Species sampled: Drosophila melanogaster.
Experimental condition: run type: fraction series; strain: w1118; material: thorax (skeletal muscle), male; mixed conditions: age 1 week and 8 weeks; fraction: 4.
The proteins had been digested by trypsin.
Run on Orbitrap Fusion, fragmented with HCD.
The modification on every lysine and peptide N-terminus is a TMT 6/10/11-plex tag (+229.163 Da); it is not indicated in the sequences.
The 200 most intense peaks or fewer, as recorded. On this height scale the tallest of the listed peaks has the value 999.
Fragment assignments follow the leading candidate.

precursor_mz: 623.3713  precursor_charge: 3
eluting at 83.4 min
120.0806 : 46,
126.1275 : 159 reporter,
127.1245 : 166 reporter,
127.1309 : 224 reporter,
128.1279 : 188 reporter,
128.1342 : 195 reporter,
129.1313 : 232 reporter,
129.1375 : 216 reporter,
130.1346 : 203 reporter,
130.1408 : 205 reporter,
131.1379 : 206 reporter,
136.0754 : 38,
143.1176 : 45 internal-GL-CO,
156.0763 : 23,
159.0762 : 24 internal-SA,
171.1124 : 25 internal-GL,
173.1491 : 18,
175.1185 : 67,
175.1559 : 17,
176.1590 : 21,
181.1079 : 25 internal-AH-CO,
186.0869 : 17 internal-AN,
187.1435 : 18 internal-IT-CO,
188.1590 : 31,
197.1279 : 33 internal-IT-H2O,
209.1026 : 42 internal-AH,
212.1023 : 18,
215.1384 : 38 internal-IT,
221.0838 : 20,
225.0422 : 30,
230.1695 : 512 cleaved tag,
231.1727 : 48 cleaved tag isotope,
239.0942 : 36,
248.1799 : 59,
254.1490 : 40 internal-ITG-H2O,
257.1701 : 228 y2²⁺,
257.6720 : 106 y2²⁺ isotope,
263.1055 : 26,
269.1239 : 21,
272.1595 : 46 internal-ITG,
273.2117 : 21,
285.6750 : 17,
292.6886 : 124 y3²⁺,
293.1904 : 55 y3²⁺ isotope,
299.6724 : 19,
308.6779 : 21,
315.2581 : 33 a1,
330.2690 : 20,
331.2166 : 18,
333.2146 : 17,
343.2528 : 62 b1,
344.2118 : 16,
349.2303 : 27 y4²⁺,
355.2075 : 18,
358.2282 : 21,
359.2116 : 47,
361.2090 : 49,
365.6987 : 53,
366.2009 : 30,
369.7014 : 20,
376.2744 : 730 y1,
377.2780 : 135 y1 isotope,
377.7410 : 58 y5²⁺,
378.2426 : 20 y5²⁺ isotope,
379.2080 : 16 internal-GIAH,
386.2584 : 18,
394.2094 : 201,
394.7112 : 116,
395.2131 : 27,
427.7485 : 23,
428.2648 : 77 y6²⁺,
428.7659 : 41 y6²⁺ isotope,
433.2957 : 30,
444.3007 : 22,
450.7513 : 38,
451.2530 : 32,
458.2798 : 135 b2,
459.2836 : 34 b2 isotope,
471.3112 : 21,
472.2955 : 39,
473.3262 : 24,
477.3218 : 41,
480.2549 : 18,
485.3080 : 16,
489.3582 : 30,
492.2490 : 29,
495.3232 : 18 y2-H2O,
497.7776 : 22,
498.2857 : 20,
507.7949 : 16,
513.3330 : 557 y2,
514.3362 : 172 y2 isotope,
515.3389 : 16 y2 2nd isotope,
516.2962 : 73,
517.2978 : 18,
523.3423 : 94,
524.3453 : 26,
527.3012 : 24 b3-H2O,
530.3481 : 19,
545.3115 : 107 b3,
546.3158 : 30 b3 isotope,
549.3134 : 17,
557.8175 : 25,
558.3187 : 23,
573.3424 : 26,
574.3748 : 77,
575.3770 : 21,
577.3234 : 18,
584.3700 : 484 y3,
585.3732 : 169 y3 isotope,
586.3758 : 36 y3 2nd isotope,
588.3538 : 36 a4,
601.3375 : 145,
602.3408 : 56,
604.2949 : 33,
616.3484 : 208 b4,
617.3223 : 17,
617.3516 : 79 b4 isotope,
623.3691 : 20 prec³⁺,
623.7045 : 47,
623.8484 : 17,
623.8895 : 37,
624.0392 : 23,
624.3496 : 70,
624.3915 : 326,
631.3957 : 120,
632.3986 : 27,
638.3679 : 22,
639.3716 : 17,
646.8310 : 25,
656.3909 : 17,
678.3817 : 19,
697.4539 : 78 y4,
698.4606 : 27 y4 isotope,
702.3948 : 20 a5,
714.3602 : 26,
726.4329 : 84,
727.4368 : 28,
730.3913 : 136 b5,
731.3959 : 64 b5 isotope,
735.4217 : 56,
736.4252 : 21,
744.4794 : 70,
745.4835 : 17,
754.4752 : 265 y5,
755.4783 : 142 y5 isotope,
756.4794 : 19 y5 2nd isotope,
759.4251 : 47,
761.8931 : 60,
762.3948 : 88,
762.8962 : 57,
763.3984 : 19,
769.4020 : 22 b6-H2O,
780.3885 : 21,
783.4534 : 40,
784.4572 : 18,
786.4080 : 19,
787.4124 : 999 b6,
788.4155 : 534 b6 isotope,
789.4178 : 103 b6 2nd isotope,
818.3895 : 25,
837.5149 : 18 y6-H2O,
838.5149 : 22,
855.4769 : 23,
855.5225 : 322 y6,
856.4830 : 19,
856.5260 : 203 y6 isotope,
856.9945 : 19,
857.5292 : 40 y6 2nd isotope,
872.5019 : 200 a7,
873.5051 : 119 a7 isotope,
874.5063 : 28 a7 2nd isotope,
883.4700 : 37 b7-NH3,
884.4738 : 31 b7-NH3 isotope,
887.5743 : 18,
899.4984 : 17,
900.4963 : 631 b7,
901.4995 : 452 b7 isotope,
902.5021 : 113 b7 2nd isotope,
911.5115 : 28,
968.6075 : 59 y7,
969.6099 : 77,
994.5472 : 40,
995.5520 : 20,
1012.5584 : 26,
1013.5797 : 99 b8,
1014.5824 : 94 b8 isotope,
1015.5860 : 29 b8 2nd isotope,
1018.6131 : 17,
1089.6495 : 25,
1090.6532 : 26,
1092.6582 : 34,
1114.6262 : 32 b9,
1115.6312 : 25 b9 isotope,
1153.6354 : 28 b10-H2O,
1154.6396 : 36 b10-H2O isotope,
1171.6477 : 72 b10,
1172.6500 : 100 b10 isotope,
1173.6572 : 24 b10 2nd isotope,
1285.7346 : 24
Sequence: LDSANGLITGIAHK
Match confidence: near certain
Error: -0.7 ppm
Intensity explained: 74%
Cleavages seen: 13 of 13
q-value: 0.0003